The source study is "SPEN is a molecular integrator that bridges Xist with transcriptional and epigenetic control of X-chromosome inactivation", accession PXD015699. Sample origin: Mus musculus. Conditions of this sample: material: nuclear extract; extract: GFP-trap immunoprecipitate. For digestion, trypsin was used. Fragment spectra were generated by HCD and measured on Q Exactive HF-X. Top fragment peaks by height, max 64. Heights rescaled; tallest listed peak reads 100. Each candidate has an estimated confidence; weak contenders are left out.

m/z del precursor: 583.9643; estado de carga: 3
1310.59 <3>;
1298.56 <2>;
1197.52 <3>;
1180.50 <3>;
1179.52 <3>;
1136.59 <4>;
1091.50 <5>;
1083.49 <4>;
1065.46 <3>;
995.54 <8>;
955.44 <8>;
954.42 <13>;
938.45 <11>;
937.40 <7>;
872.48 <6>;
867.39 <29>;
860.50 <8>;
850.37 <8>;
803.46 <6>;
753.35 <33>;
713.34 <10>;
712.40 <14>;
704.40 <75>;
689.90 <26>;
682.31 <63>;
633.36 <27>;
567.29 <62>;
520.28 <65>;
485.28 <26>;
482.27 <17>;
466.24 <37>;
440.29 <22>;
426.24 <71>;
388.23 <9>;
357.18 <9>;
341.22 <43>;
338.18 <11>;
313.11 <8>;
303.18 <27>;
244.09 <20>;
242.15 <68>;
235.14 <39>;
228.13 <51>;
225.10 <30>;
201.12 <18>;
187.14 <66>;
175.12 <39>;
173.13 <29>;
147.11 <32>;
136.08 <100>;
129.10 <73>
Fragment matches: {"175.12": "y(1) +R", "303.18": "y(3) +AG", "466.24": "y(4) +Y", "567.29": "y(5) +T", "682.31": "y(6) +D", "753.35": "y(7) +A", "867.39": "y(8) +N", "954.42": "y(9) +S", "1083.49": "y(10) +E", "1197.52": "y(11) +N", "1310.59": "y(12) +L", "242.15": "b(2) +LQ", "341.22": "b(3) +V", "440.29": "b(4) +V", "850.37": "y(8)-NH3", "937.40": "y(9)-NH3", "1065.46": "y(10)-H2O", "1179.52": "y(11)-H2O", "1180.50": "y(11)-NH3", "228.13": "QV internal", "244.09": "NE internal", "357.18": "LNE internal", "136.08": "immonium Y"}
Putative peptide: LQVVLNESNADTYAGR, confident
PTMs: none | Elemental formula: C74H120N22O27 | Monoisotopic mass: 1748.8693 Da | Precursor mass error: +1.0 ppm | Bond coverage: 13 of 15 | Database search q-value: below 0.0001 | Protein match: Structural maintenance of chromosomes flexible hinge domain-containing protein 1 (Smchd1, Q6P5D8) | Organism: Mus musculus | Residues whose order the peaks leave open: L1-Q2, A14-G15